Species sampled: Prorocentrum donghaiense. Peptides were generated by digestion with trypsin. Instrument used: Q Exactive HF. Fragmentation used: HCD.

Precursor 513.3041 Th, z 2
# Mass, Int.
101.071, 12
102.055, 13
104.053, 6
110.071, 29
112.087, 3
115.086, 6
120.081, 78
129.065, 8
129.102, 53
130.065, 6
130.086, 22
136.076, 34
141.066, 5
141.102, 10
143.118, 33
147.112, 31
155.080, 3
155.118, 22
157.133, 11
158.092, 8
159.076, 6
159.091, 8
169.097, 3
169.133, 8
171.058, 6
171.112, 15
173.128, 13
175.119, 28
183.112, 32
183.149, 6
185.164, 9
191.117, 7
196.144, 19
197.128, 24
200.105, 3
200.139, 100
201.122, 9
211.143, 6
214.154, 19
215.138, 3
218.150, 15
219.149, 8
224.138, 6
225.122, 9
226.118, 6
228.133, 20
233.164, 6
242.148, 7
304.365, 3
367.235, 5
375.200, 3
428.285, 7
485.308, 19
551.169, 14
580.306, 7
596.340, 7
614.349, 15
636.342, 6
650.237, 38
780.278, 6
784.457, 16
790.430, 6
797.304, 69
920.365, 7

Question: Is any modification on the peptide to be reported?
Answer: Nope.

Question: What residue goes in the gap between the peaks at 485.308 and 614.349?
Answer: The spacing comes out at 129.041. That corresponds to glutamate (E), residue mass 129.043.

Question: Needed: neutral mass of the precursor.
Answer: By the relation M = (m/z − 1.00728) × 2, M is 1024.594 Da.

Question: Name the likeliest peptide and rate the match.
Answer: QLGLEGPLAK
Reliability: 0.99

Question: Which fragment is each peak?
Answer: 101.071 a1 | 102.055 Imm-E | 129.102 y1-18 | 130.086 y1-17 | 147.112 y1 | 200.139 y2-18 | 201.122 y2-17 | 214.154 a2 | 218.150 y2 | 224.138 b2-18 | 225.122 b2-17 | 242.148 b2 | 428.285 y4 | 485.308 y5 | 580.306 b6-18 | 596.340 y6-18 | 614.349 y6 | 784.457 y8

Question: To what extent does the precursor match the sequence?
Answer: m/z (calc) = 513.3031; error = +1.9 ppm.

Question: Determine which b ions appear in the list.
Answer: b2.